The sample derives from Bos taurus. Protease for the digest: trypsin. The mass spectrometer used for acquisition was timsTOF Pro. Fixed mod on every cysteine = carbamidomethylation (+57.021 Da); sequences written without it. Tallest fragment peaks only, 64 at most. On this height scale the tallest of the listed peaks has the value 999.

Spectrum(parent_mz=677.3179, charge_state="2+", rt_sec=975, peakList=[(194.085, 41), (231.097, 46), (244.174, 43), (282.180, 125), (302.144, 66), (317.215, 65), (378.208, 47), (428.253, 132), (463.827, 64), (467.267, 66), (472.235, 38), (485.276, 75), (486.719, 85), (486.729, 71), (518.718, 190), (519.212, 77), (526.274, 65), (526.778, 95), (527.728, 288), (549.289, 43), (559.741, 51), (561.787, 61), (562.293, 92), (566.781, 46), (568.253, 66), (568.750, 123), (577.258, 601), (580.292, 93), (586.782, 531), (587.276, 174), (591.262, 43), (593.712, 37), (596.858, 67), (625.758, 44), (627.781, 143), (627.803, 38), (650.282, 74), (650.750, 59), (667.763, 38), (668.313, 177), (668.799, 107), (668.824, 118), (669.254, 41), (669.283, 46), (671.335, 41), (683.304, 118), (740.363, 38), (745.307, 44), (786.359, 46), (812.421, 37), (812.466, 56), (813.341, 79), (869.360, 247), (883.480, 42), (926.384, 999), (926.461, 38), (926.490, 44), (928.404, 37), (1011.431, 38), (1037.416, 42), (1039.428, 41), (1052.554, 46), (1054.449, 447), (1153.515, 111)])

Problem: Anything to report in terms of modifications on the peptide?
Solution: None to report.

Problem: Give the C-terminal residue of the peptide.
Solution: Tyrosine, Y.

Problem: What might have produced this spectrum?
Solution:
1. VTVQGGEDRTEY | 99%

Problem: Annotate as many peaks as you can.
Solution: internal-TE at 231.097; b3-H2O at 282.180; b4 at 428.253; b5-H2O at 467.267; b5 at 485.276; y9-H2O++ at 518.718; y9-NH3++ at 519.212; y9++ at 527.728; y10-H2O++ at 568.253; y10-NH3++ at 568.750; y10++ at 577.258; b11++ at 586.782; y11++ at 627.781; precursor-H2O++ at 668.313; precursor-NH3++ at 668.799; b7 at 671.335; y5 at 683.304; b8 at 786.359; y7 at 869.360; y8 at 926.384; y9-NH3 at 1037.416; y9 at 1054.449; y10 at 1153.515

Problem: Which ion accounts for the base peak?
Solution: The ion y8 accounts for m/z 926.384: the last 8 residues (GGEDRTEY), charge 1+.

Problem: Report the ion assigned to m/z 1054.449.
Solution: The ion y9 gives the peak at m/z 1054.449; it corresponds to the last 9 residues (QGGEDRTEY), charge 1+.

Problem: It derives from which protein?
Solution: Pancreatic lipase-related protein 2 (PNLIPRP2, A5PK46), residues 439 to 450.